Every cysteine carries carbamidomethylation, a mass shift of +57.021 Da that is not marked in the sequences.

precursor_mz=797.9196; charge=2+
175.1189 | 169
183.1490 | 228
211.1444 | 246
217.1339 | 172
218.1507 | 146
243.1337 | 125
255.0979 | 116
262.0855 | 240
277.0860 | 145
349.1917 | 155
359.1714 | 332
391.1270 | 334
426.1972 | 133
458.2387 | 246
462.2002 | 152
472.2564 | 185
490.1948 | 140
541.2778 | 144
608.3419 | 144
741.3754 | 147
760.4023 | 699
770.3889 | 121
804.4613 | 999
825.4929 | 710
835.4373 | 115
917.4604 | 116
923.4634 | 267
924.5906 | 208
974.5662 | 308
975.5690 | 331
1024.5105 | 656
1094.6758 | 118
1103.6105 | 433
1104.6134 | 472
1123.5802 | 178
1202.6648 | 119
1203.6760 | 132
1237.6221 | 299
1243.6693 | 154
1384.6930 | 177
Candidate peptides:
1. LPFNVTYPSQVMAK	99%
Precursor error: +1.3 ppm
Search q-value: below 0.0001
Protein match: Histidinol-phosphate aminotransferase (hisC, O67857)
Order taken from the database: P8-V11, A13-K14
Peak annotations: y7 (760.4023), y9 (1024.5105), PFN internal (359.1714), y11 (1237.6221), y8 (923.4634), PFNV internal (458.2387), b2 (211.1444), a2 (183.1490), b4 (472.2564), y10 (1123.5802), y12 (1384.6930), y3 (349.1917), y13²⁺ (741.3754), y2 (218.1507), b7 (835.4373)
Likely also present: GGM(ox)EVEGIPVFNTVK (2+), giving b3 (262.0855), b4 (391.1270), b5 (490.1948), y5 (608.3419), y7 (804.4613), y9 (974.5662), y10 (1103.6105)

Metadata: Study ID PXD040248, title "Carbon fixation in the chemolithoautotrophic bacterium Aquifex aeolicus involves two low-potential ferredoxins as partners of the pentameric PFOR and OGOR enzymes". Sample origin: Aquifex aeolicus. Recorded for this sample: strain: VF5; material: cells; medium: SME mineral medium with thiosulfate under H2/CO2; time: late exponential phase; extract: total protein extract (5% SDS), S-Trap digestion. The digest was prepared with trypsin. The spectra come from Q Exactive, and fragmentation was by HCD.